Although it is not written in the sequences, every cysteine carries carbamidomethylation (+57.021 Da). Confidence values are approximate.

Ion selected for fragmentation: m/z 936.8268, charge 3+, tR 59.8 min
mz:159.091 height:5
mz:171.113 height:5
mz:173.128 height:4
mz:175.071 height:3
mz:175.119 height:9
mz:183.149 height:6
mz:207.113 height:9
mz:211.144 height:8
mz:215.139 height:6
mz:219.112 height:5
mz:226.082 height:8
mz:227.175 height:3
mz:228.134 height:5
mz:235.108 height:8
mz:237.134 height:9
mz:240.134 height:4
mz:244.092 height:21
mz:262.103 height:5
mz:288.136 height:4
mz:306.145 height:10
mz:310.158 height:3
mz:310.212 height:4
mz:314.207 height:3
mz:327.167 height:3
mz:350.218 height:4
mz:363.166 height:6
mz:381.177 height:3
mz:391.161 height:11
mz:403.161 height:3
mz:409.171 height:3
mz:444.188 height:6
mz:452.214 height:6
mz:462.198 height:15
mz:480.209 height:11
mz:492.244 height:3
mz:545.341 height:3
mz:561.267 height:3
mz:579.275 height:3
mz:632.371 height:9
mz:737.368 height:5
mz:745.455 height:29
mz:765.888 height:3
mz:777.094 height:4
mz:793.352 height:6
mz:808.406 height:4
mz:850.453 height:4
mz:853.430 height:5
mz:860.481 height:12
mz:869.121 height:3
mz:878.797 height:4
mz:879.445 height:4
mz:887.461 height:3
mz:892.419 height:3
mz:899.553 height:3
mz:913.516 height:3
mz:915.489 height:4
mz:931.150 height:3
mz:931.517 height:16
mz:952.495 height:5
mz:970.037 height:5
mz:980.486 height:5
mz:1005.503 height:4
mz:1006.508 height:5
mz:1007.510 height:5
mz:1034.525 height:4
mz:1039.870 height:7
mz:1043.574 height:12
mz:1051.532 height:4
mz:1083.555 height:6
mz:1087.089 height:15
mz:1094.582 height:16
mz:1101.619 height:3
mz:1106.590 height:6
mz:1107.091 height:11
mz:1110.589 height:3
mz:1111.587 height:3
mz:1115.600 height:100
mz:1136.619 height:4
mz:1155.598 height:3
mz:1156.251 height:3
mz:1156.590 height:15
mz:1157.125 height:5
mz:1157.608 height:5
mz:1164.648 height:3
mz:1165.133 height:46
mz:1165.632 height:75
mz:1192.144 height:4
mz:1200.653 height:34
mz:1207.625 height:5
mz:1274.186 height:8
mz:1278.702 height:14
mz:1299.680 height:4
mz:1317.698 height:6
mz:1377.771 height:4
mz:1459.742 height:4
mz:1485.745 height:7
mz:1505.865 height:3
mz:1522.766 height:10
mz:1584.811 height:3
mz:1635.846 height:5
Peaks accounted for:
175.12  y1
545.34  y5
632.37  y6
745.46  y7
860.48  y8
931.52  y9
1094.58  y10
1278.70  y12
1377.77  y13
1505.87  y14
970.04  y17(2+)
1043.57  y18(2+)
1087.09  y19(2+)
1115.60  y20(2+)
1165.13  y21(2+)
1200.65  y22(2+)
1274.19  y23(2+)
175.07  b2
262.10  b3
409.17  b4
480.21  b5
579.28  b6
765.89  b14(2+)
913.52  y9-H2O
1106.59  y20-H2O(2+)
1107.09  y20-NH3(2+)
1192.14  y22-NH3(2+)
244.09  b3-H2O
391.16  b4-H2O
462.20  b5-H2O
561.27  b6-H2O
381.18  a4
452.21  a5
931.15  parent-NH3(3+)
171.11  int AV
207.11  int SF-CO
219.11  int FA
227.18  int IL
228.13  int AVG
235.11  int SF
288.14  int SFA-H2O
306.15  int SFA
1165.63  y21(2+) isotope
Best candidate: SSSFAVGSFNYRKVLAYADLSSGILR
How sure: very strong
Chemical formula: C127H198N34O38
Theoretical neutral mass: 2807.4606 Da
Error: -0.7 ppm
Bond coverage: 18 of 25
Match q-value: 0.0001
Taxon: Drosophila melanogaster
Residues whose order the peaks leave open: N10-R12, L15-A16, S22-L25

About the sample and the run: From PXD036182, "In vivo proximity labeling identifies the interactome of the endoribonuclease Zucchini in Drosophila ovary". This one is from Drosophila melanogaster. Experimental condition: material: ovary; genotype: transgenic Zucchini-TurboID; treatment: bait: Zucchini-TurboID; extract: streptavidin-enriched biotinylated peptides. Digested with trypsin. Peptides were fragmented with HCD and the spectra were recorded on Orbitrap Eclipse.